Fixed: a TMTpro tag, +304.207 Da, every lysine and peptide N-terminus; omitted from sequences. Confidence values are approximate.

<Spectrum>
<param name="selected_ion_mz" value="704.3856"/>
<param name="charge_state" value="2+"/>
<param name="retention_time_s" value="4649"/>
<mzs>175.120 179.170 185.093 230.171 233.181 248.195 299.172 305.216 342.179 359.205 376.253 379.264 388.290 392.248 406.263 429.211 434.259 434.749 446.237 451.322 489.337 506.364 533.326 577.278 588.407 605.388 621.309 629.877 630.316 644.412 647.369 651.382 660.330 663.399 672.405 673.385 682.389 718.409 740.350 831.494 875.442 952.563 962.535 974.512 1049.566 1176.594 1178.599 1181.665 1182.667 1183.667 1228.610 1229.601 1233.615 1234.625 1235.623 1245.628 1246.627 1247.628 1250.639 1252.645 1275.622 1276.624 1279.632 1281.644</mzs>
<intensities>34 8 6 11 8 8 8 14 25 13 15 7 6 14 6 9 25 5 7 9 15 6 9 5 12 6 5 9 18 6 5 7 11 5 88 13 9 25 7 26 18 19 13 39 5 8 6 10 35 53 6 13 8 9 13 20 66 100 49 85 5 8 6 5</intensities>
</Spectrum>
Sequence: EVGGALMSPSR [99%]
PTMs: only the fixed ones | Error: +3.8 ppm | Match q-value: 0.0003 | Organism: Mus musculus
Interpreted peaks: y(10) (974.512); y(1) (175.120); b(6) (831.494); y(3)-NH3 (342.179); b(5) (718.409); b(1) (434.259); y(9) (875.442); intact tag (305.216); b(7) (962.535); y(3) (359.205); y(4)-NH3 (429.211); b(2) (533.326); internal GGAL (299.172); y(4) (446.237); a(1) (406.263); y(5) (577.278); b(4) (647.369); b(8) (1049.566)

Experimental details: Origin (species): Mus musculus. Recorded for this sample: run type: fraction series; material: hippocampus; fraction: 40. Proteolytic enzyme: trypsin. Spectra were acquired by HCD fragmentation; the instrument was Orbitrap Exploris 480.